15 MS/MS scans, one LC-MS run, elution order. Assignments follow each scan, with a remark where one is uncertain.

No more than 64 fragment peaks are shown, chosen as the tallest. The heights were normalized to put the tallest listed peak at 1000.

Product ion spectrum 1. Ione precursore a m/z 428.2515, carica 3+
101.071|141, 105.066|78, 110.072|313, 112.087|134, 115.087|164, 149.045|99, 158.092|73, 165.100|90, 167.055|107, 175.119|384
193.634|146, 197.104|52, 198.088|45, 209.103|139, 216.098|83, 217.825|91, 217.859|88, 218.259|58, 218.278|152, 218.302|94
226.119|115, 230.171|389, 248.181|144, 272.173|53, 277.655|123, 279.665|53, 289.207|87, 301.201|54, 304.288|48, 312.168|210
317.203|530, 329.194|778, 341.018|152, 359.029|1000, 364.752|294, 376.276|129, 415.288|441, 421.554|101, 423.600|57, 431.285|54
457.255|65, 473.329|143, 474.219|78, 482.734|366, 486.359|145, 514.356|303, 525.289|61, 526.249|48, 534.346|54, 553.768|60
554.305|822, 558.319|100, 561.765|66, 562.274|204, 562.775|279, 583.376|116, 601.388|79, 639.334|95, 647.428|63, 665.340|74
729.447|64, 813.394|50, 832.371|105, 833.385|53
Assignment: K[TMT6plex]GVSQPQPGR
Reliability: favoured, 80%
Precursor neutral mass: 1281.733 Da
Peak annotations:
101.07	imm. Q
112.09	imm. R-NH3
158.09	y1-NH3
165.10	y3²⁺
175.12	y1
230.17	whole tag
277.66	y5²⁺
301.20	b4²⁺
312.17	y3-NH3
329.19	y3
415.29	b2
457.26	y4
486.36	a3
514.36	b3
554.31	y5
583.38	b4-H2O
601.39	b4
665.34	y6-NH3
729.45	b5

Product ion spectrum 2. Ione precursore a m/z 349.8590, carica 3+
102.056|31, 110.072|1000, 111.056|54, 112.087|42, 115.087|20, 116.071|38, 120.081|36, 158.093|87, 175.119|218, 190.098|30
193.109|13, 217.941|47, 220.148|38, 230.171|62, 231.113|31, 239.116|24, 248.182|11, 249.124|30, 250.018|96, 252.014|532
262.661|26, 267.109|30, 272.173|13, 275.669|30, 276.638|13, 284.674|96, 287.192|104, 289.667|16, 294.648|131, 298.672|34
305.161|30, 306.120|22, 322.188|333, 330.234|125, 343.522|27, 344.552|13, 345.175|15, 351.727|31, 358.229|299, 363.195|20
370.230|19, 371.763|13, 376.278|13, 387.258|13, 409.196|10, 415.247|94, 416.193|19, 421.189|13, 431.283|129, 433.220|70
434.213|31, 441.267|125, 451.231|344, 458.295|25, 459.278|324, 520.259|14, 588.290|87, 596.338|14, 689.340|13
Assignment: [TMT6plex]-GATHEFR isolated at M+1
Reliability: secure, 99%
Modifications: a TMT 6/10/11-plex tag on the N-terminus
Matched intensity: 72%
Precursor neutral mass: 1046.555 Da (M+1 peak)
Stretches of unproven order: none
Peak annotations:
102.06	imm. E
110.07	imm. H
112.09	imm. R-NH3
120.08	imm. F
158.09	y1-NH3
175.12	y1
230.17	whole tag
239.12	internal-TH
267.11	internal-HE
287.19	b1
289.67	b4-H2O²⁺
294.65	y4²⁺
298.67	b4²⁺
305.16	y2-NH3
322.19	y2
330.23	a2
343.52	prec-H2O³⁺
345.18	y5²⁺
358.23	b2
363.20	b5²⁺
431.28	a3
433.22	y3-H2O
441.27	b3-H2O
451.23	y3
459.28	b3
588.29	y4
596.34	b4
689.34	y5

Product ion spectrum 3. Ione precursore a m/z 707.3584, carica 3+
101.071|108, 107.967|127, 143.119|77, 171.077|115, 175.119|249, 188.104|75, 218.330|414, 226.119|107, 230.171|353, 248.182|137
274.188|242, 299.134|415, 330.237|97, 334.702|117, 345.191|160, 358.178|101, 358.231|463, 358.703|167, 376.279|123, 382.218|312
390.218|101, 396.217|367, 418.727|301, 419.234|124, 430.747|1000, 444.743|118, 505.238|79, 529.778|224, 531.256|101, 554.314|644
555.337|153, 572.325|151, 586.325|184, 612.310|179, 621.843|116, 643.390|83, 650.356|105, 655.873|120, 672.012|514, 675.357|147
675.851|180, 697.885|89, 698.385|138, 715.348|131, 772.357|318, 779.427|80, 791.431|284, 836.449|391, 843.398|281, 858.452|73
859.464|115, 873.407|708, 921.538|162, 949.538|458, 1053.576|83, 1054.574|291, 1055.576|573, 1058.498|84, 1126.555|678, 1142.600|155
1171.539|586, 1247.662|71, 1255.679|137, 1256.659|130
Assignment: [TMT6plex]-GPP[Oxidation]GPQGLP[Oxidation]GQP[Oxidation]GTAGEP[Oxidation]GR
Reliability: outside chance, 35%
Precursor neutral mass: 2119.053 Da
Peak annotations:
101.07	imm. Q
175.12	y1
230.17	whole tag
299.13	internal-P[Oxidation]GQ
345.19	y3
531.26	y5
554.31	b4
779.43	b6
836.45	b7
873.41	y9
921.54	a8
949.54	b8
1058.50	y11
1171.54	y12
1247.66	b11

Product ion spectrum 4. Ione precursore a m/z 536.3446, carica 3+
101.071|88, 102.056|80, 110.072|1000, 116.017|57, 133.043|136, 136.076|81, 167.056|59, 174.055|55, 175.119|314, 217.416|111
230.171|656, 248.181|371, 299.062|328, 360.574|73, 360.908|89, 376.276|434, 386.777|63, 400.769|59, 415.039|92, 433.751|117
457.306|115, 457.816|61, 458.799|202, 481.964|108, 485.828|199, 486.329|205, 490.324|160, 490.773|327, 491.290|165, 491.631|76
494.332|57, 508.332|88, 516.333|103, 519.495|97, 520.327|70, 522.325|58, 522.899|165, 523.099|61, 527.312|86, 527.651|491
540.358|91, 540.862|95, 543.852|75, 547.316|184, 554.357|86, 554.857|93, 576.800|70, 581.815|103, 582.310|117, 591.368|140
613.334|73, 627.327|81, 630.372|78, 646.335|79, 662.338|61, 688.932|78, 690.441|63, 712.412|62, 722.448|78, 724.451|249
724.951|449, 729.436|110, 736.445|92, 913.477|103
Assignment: [TMT6plex]-LK[TMT6plex]SEVAGSK[TMT6plex] isolated at M+1
Reliability: uncertain, 55%
Precursor neutral mass: 1606.012 Da (M+1 peak)
Peak annotations:
102.06	imm. E
230.17	whole tag
376.28	y1
458.80	b4²⁺
508.33	b5²⁺
520.33	y3
543.85	b6²⁺
591.37	y4
690.44	y5

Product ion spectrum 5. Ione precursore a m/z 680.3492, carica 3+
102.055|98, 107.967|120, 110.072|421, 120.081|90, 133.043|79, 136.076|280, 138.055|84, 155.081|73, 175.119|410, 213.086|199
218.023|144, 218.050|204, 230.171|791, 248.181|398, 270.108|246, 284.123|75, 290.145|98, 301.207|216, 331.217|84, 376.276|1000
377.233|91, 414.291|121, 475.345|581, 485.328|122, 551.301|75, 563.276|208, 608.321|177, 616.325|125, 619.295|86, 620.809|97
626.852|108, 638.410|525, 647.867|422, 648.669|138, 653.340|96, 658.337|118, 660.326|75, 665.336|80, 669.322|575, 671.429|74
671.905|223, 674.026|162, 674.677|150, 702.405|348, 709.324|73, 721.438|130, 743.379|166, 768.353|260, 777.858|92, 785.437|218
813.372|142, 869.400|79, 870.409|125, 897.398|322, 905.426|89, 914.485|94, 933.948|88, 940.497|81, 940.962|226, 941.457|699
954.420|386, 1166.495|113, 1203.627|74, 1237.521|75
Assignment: [TMT6plex]-AIAHYEQSADYYK[TMT6plex], carrying a sodium ion in place of a proton (+21.982 Da) at an undetermined site
Reliability: probable, 90%
Precursor neutral mass: 2038.026 Da
Peak annotations:
102.06	imm. E
110.07	imm. H
136.08	imm. Y
230.17	whole tag
301.21	b1
376.28	y1
414.29	b2
485.33	b3
563.28	y7²⁺
660.33	b10-H2O²⁺
669.32	b10²⁺
674.68	prec-NH3³⁺
702.41	y3
709.32	y9²⁺
777.86	y10²⁺
785.44	b5
813.37	y11²⁺
914.49	b6

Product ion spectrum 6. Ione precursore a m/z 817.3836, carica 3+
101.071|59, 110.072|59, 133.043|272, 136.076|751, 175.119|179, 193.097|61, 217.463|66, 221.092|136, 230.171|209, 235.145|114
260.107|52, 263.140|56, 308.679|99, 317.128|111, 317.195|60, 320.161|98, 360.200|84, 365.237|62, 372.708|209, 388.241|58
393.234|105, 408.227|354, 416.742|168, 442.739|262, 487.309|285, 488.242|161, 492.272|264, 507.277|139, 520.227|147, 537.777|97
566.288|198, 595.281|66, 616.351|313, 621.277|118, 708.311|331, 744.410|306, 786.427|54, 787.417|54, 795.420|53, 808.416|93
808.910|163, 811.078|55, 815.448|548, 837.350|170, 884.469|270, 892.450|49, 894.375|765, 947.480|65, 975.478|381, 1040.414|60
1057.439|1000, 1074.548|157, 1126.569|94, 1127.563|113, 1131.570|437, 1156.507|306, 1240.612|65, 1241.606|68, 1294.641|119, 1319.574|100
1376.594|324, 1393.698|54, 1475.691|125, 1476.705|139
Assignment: [TMT6plex]-SAVEQAC[Carbamidomethyl]VGYVYGESTC[Carbamidomethyl]GQR
Reliability: secure, 99%
Modifications: a TMT 6/10/11-plex tag on the N-terminus, carbamidomethylation on C7 and carbamidomethylation on C17
Matched intensity: 69%
Precursor neutral mass: 2449.129 Da
Stretches of unproven order: S1-A2, G18-Q19
Peak annotations:
101.07	imm. Q
133.04	imm. C(cam)
136.08	imm. Y
175.12	y1
193.10	internal-GY-CO
221.09	internal-GY
230.17	whole tag
235.15	internal-YV-CO
260.11	internal-C[Carbamidomethyl]V
263.14	internal-YV
317.13	internal-C[Carbamidomethyl]VG
320.16	internal-VGY
360.20	y3
388.24	b2
487.31	b3
520.23	y4
616.35	b4
621.28	y5
708.31	y6
744.41	b5
815.45	b6
837.35	y7
894.38	y8
947.48	a7
975.48	b7
1040.41	y9-NH3
1057.44	y9
1074.55	b8
1131.57	b9
1156.51	y10
1294.64	b10
1319.57	y11
1376.59	y12
1393.70	b11

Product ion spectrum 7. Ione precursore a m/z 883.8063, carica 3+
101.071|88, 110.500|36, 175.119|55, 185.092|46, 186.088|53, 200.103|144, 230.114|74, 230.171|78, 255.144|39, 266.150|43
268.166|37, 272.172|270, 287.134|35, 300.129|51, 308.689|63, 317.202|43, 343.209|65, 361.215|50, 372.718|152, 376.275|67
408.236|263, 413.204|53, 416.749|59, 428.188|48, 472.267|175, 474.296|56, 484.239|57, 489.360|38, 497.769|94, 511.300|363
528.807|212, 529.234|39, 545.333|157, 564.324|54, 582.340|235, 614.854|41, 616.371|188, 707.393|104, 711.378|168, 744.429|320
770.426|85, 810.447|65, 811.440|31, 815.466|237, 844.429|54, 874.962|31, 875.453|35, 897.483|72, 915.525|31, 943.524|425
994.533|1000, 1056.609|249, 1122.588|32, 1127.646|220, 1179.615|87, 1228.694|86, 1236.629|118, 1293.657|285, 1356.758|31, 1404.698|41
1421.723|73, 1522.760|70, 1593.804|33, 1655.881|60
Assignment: [TMT6plex]-MLAAQAQLATQGGGQPSVEAPAAPR
Reliability: secure, 99%
Modifications: a TMT 6/10/11-plex tag on the N-terminus
Matched intensity: 78%
Precursor neutral mass: 2648.397 Da
Stretches of unproven order: P21-A22
Peak annotations:
101.07	imm. Q
175.12	y1
185.09	internal-PS
186.09	internal-QG
200.10	internal-AQ
230.11	internal-TQ
230.17	whole tag
255.14	y2-NH3
272.17	y2
287.13	internal-TQG
300.13	internal-QGGG
343.21	y3
361.22	b1
413.20	internal-PSVE
474.30	b2
484.24	internal-PSVEA
497.77	y10²⁺
511.30	y5
545.33	b3
582.34	y6
616.37	b4
711.38	y7
744.43	b5
810.45	y8
815.47	b6
897.48	y9
915.53	a7
943.52	b7
994.53	y10
1056.61	b8
1122.59	y11
1127.65	b9
1179.62	y12
1228.69	b10
1236.63	y13
1293.66	y14
1356.76	b11
1404.70	y15-NH3
1421.72	y15
1522.76	y16
1593.80	y17
1655.88	b15

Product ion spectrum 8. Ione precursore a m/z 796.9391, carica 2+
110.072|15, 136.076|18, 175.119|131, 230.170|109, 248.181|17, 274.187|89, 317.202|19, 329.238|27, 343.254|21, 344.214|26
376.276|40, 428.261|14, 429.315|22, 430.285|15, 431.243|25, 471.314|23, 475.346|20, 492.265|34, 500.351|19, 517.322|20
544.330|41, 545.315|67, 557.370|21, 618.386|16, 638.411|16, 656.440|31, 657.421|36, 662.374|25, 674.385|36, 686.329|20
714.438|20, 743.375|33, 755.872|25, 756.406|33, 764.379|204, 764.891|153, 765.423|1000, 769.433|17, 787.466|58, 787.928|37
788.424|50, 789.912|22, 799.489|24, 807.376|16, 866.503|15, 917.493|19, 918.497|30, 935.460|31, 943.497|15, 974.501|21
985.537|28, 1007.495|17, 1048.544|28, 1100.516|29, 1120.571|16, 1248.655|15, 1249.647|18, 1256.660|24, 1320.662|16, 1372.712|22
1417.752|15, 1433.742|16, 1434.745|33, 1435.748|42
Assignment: [TMT6plex]-NSILGPLYSQDR isolated at M+1
Reliability: favoured, 75%
Precursor neutral mass: 1591.864 Da (M+1 peak)
Peak annotations:
136.08	imm. Y
175.12	y1
230.17	whole tag
344.21	b1
431.24	b2
544.33	b3
657.42	b4
714.44	b5
787.93	prec-NH3²⁺
788.42	prec-NH3²⁺+i
935.46	y8
1048.54	y9
1248.66	y11
1417.75	b11

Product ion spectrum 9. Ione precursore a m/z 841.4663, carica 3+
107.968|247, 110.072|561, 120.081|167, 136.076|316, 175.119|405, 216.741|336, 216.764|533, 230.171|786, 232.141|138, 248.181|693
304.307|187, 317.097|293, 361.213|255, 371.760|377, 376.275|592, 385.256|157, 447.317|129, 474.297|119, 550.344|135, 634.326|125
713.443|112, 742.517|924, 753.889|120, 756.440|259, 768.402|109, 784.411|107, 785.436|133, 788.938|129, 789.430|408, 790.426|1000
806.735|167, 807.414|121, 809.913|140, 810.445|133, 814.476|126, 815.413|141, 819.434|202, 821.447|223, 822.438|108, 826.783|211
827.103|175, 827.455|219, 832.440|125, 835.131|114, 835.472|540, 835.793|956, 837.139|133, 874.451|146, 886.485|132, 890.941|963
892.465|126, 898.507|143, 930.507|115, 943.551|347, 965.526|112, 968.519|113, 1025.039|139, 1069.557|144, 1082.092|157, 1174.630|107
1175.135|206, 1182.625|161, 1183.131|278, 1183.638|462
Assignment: [TMT6plex]-MILIQDGSQNTNVDK[TMT6plex]PLR and a sodium ion in place of a proton (+21.982 Da), position not fixed by the fragments
Reliability: uncertain, 40%
Precursor neutral mass: 2521.377 Da
Peak annotations:
175.12	y1
230.17	whole tag
361.21	b1
371.76	y4²⁺
385.26	y3
474.30	b2
742.52	y4
790.43	y12²⁺
835.47	prec-H2O³⁺
835.79	prec-NH3³⁺
943.55	b6
968.52	y15²⁺
1025.04	y16²⁺
1069.56	b15²⁺
1174.63	b17²⁺
1175.14	b17²⁺+i

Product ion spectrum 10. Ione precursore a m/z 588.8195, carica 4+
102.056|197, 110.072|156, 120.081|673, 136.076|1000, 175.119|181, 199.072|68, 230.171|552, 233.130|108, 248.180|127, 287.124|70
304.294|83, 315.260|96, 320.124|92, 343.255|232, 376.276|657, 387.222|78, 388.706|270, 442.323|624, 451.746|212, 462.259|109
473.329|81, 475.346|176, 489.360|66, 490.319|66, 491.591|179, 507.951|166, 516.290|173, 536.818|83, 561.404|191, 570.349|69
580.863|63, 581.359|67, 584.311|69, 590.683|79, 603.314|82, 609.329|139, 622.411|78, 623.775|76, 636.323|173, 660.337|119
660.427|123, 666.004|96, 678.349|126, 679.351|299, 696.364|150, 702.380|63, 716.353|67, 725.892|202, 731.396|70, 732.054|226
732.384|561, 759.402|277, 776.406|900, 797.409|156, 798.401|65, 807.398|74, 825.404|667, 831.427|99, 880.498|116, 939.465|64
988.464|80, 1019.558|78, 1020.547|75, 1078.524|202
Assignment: [TMT6plex]-GC[Carbamidomethyl]GVVEFK[TMT6plex]DEEFVK[TMT6plex] plus a sodium ion in place of a proton (+21.982 Da), site not determined
Reliability: probable, 90%
Precursor neutral mass: 2351.249 Da
Peak annotations:
102.06	imm. E
120.08	imm. F
230.17	whole tag
376.28	y1
387.22	y4²⁺
451.75	y5²⁺
475.35	y2
507.95	y8³⁺
584.31	prec-H2O⁴⁺
603.31	b4
622.41	y3
702.38	b5
725.89	b9²⁺
831.43	b6
939.47	b12²⁺

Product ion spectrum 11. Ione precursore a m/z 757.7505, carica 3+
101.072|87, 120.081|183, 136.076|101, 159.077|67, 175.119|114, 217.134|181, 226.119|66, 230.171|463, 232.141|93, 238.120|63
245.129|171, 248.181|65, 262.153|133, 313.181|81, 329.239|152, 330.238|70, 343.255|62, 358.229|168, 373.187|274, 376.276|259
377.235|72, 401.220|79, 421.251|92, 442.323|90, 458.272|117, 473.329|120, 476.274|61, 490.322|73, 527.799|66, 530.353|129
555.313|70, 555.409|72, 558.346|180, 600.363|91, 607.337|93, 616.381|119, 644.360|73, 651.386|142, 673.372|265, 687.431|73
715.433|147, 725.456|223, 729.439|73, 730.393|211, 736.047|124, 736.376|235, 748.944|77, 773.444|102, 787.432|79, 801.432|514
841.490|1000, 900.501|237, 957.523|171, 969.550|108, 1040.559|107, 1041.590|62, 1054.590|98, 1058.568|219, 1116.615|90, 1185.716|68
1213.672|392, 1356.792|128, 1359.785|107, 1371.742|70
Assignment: [TMT6plex]-AGTVN[Deamidated]GAVGTPFQPQSALLGR
Reliability: secure, 99%
Modifications: a TMT 6/10/11-plex tag on the N-terminus and deamidation on N5
Matched intensity: 63%
Precursor neutral mass: 2270.230 Da
Stretches of unproven order: A1-G2, T3-V4, P14-Q15, S16-L19
Peak annotations:
101.07	imm. Q
120.08	imm. F
159.08	internal-GT
175.12	y1
217.13	internal-PF-CO
226.12	internal-QP
230.17	whole tag
232.14	y2
245.13	internal-PF
330.24	a2
358.23	b2
373.19	internal-PFQ
421.25	y8²⁺
476.27	y9-H2O²⁺
530.35	a4
558.35	b4
607.34	y11²⁺
616.38	y6
673.37	b5
730.39	b6
801.43	b7
841.49	y8
900.50	b8
957.52	b9
969.55	y9
1040.56	b10-H2O
1058.57	b10
1116.62	y10
1213.67	y11
1371.74	y13

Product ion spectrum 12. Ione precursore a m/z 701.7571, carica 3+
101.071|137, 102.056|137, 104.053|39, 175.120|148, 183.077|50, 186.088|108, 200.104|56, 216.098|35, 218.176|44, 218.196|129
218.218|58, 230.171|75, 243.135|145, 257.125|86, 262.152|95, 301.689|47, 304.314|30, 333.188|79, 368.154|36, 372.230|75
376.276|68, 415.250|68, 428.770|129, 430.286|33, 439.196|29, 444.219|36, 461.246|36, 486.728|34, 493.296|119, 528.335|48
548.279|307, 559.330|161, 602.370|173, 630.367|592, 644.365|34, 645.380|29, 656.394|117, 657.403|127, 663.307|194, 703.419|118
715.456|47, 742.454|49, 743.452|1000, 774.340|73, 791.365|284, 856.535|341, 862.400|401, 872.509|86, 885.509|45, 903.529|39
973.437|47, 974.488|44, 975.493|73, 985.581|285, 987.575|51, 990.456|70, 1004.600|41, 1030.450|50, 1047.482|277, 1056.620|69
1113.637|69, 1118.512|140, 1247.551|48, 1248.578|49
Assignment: [TMT6plex]-VISQTNLITTVTPEK[TMT6plex] isolated at M+1
Reliability: secure, 99%
Modifications: a TMT 6/10/11-plex tag on the N-terminus and a TMT 6/10/11-plex tag on K15
Matched intensity: 21%
Precursor neutral mass: 2102.249 Da (M+1 peak)
Stretches of unproven order: V1-Q4, T5-N6, T10-V11, P13-E14
Peak annotations:
101.07	imm. Q
102.06	imm. E
230.17	whole tag
301.69	y3²⁺
376.28	y1
559.33	y8²⁺
602.37	y3
657.40	b4
703.42	y4
872.51	b6
885.51	y6-H2O
903.53	y6
985.58	b7
987.58	y7-NH3
1004.60	y7

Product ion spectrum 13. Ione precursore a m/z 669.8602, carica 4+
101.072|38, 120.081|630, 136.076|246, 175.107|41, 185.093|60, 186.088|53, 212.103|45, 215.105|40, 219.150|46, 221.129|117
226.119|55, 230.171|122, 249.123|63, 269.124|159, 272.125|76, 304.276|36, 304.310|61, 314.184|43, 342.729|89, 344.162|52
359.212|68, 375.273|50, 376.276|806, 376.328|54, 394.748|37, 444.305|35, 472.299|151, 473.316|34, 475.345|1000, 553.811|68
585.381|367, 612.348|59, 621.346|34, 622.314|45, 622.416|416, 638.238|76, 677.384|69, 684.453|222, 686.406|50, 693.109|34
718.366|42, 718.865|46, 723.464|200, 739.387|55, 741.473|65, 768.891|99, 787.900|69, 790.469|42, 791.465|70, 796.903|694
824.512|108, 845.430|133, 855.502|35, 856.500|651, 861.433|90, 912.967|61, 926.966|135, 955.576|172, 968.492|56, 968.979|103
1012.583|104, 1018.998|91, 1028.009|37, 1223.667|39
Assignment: [TMT6plex]-EILVGDVGQTVDDPYTTFVK[TMT6plex] plus a sodium ion in place of a proton (+21.982 Da), site not determined
Reliability: probable, 90%
Precursor neutral mass: 2675.412 Da
Peak annotations:
101.07	imm. Q
120.08	imm. F
136.08	imm. Y
186.09	internal-GQ
215.11	internal-DV
221.13	internal-TF-CO
230.17	whole tag
249.12	internal-TF
272.13	internal-VGD
359.21	b1
376.28	y1
444.31	a2
472.30	b2
475.35	y2
585.38	b3
622.42	y3
684.45	b4
718.37	y10²⁺
718.87	y10²⁺+i
723.46	y4
741.47	b5
768.89	y11²⁺
824.51	y5
856.50	b6
861.43	y13²⁺
955.58	b7
968.49	y15²⁺
1012.58	b8
1223.67	b10-H2O

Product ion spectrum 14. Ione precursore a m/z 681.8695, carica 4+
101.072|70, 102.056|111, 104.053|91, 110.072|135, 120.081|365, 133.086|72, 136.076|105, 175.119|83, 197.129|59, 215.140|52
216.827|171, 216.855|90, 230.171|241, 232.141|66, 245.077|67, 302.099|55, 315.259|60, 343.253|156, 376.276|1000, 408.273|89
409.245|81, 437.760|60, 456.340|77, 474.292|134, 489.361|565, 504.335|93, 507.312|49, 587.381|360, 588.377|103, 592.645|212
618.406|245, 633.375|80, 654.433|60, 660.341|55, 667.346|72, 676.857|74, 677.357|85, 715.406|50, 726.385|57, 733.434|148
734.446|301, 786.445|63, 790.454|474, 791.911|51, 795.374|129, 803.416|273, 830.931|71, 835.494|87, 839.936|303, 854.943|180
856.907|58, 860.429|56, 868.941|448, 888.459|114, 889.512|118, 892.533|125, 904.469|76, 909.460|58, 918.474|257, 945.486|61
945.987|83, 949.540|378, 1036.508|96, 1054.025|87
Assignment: no peptide assigned
Precursor neutral mass: 2723.449 Da

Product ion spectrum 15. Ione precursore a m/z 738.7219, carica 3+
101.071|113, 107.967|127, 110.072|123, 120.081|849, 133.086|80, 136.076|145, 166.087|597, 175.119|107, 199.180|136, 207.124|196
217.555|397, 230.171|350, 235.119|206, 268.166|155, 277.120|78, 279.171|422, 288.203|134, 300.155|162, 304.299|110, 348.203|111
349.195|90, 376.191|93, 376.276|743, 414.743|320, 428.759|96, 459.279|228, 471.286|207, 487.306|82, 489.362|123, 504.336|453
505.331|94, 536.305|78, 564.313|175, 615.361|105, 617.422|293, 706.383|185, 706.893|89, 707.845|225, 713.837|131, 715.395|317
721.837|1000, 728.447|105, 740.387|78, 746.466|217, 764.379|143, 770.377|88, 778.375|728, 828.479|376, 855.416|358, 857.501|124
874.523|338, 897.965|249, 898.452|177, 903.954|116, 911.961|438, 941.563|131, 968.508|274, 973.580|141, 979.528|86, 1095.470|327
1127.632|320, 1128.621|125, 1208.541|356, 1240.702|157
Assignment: [TMT6plex]-TQPM[Dioxidation]TC[Carbamidomethyl]DLPHLPGLLLF
Reliability: probable, 90%
Modifications: a TMT 6/10/11-plex tag on the N-terminus, dioxidation on M4 and carbamidomethylation on C6
Matched intensity: 43%
Precursor neutral mass: 2213.144 Da
Stretches of unproven order: T1-Q2, P3-D7, P9-H10, P12-G13
Peak annotations:
101.07	imm. Q
110.07	imm. H
120.08	imm. F
166.09	y1
230.17	whole tag
268.17	internal-LPG
279.17	y2
348.20	internal-LPH
459.28	b2
615.36	internal-PHLPGL
721.84	b10²⁺
778.38	b11²⁺
855.42	b13²⁺
911.96	b14²⁺
968.51	b15²⁺
1095.47	b7
1208.54	b8

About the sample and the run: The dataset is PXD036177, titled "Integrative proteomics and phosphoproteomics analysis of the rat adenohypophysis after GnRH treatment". Material from Rattus norvegicus was analysed. Sample conditions: material: adenohypophysis; multiplexed conditions: negative control and GnRH (gonadorelin) treated. Proteins were digested with trypsin. Note that the data were acquired on Q Exactive HF with HCD fragmentation.